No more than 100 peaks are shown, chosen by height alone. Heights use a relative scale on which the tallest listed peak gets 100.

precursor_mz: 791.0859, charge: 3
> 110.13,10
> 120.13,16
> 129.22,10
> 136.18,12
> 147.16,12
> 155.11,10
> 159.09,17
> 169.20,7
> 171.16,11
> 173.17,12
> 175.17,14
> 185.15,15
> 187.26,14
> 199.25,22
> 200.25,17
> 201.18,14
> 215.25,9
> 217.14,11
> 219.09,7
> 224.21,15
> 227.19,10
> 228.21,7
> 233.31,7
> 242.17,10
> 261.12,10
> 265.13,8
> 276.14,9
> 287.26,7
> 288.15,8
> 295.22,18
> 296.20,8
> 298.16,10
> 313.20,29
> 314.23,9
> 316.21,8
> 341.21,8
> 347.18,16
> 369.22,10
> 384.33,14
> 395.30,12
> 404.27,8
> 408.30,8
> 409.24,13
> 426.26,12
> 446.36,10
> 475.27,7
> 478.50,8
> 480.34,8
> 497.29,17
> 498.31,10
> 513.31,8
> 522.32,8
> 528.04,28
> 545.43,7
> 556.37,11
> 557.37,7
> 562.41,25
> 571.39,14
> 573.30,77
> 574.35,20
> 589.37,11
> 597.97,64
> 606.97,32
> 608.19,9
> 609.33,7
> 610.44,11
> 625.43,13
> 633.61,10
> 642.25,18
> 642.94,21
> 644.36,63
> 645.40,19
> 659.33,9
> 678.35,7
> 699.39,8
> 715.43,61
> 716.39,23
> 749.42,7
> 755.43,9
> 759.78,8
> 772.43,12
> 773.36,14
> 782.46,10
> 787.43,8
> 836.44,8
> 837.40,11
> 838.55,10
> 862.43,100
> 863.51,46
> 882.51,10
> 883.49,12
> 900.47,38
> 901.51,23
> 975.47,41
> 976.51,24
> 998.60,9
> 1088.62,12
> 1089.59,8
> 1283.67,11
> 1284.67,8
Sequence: QALLAQM[+15.9949]QPGSAALIFAAPEATR
Match confidence: near certain, 99%
Formula: C104H171N29O32S
Monoisotopic mass: 2370.2366 Da
Error: -0.3 ppm
Share of listed intensity explained: 59%
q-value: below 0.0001
Fragment assignments: 862.43 -> y8, 573.30 -> y5, 597.97 -> b12-H2O++, 644.36 -> y6, 715.43 -> y7, 863.51 -> y8 M+1, 975.47 -> y9, 900.47 -> b8, 606.97 -> b12++, 313.20 -> b3, 562.41 -> b11-H2O++, 976.51 -> y9 M+1, 716.39 -> y7 M+1, 901.51 -> b8 M+1, 574.35 -> y5 M+1, 645.40 -> y6 M+1, 295.22 -> b3-H2O, 642.25 -> b13++, 497.29 -> b5, 120.13 -> imm(F), 347.18 -> y3, 571.39 -> b11++ or y11-H2O++, 175.17 -> y1, 409.24 -> b4-NH3, 625.43 -> b6, 883.49 -> b8-NH3, 772.43 -> b7, 1088.62 -> y10, 426.26 -> b4, 1283.67 -> b13, 659.33 -> y13++, 276.14 -> y2, 755.43 -> b15++ or b7-NH3, 1089.59 -> y10 M+1, 480.34 -> b5-NH3, 408.30 -> b4-H2O, 1284.67 -> b13 M+1, 287.26 -> y5++

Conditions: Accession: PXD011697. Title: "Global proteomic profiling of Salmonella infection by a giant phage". Sample conditions: organism: Salmonella enterica serovar Typhimurium; material: cells; medium: M9CA medium with glucose. Proteins were subjected to digestion with trypsin. Measurements were performed with Orbitrap Fusion Lumos as the instrument. Fragment masses are of low resolution, good to about 0.5 m/z.